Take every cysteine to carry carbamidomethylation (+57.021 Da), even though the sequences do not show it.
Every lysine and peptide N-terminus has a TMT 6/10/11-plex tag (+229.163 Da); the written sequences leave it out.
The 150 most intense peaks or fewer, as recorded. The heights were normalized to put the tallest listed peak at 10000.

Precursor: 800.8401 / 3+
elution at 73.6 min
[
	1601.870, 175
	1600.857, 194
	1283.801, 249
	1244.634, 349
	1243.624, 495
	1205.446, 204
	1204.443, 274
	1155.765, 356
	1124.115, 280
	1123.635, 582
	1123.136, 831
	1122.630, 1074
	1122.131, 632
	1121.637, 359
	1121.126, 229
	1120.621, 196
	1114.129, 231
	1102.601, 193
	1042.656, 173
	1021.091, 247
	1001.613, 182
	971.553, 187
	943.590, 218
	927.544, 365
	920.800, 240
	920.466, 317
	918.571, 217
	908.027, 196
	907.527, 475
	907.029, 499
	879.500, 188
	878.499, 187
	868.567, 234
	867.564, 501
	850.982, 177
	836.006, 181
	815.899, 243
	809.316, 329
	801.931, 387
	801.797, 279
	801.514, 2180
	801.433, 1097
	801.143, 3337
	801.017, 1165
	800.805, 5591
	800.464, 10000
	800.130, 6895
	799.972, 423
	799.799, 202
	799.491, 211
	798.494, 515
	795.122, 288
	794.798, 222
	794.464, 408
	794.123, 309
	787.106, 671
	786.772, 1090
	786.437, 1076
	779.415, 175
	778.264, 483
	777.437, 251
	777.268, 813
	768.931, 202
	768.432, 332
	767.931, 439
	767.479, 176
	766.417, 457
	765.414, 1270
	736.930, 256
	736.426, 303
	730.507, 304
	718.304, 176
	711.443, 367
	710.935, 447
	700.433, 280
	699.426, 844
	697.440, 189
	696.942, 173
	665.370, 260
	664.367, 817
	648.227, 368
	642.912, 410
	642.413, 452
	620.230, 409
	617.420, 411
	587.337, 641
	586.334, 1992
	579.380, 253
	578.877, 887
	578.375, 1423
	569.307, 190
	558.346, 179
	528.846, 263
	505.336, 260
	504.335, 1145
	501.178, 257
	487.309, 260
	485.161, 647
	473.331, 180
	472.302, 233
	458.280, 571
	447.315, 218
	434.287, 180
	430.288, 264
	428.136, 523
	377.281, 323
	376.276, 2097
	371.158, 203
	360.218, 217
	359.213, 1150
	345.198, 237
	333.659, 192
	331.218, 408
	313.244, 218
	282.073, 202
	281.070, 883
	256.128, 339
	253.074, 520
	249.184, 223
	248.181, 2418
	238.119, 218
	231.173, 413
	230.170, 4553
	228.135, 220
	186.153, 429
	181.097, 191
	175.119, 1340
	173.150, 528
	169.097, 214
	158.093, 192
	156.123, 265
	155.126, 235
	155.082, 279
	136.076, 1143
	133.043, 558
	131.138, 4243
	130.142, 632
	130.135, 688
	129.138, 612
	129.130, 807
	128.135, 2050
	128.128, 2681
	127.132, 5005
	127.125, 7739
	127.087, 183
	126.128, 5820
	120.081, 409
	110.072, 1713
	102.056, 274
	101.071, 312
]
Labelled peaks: 376.28 is y1; 504.34 is y2; 617.42 is y3; 730.51 is y4; 867.56 is y5; 434.29 is y5(2+); 528.85 is b5(2+); 1155.77 is b6; 578.38 is b6(2+); 1283.80 is b7; 642.41 is b7(2+); 710.94 is b8(2+); 767.48 is b9(2+); 836.01 is b10(2+); 487.31 is y2-17; 101.07 is immonium Q; 102.06 is immonium E; 110.07 is immonium H; 230.17 is intact tag; 126.13 is reporter; 127.13 is reporter; 127.13 is reporter; 128.13 is reporter; 128.14 is reporter; 129.13 is reporter; 129.14 is reporter; 130.14 is reporter; 130.14 is reporter; 131.14 is reporter; 231.17 is intact tag+i; 377.28 is y1+i; 505.34 is y2+i; 578.88 is b6(2+)+i; 579.38 is b6(2+)+2i; 642.91 is b7(2+)+i; 711.44 is b8(2+)+i; 868.57 is y5+i
Peptide candidates:
  KVLEQVQHIHLLQK	99%
PTMs: only the fixed ones | Intensity explained: 39% | Bond coverage: 9 of 13 | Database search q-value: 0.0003 | From protein: Fibrinogen alpha chain (FGA, A0A8I3NBI4) | Species: Canis lupus | Measured neutral mass: 2399.498 Da | Stretches of unproven order: K1-Q5

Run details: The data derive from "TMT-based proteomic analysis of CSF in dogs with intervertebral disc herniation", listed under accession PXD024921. The sample originates from Canis lupus familiaris. CSF proteins (35 µg) reduced, alkylated, acetone-precipitated, trypsin-digested, TMT 10-plex labelled with pooled internal standard (131); nano-LC on 50 cm PepMap C18, 120 min gradient, Q Exactive Plus positive DDA Top8. Conditions of this sample: material: cerebrospinal fluid; multiplexed groups: intervertebral disc herniation and healthy control, with pooled internal standard. Digestion was done with trypsin. The instrument used was Q Exactive Plus.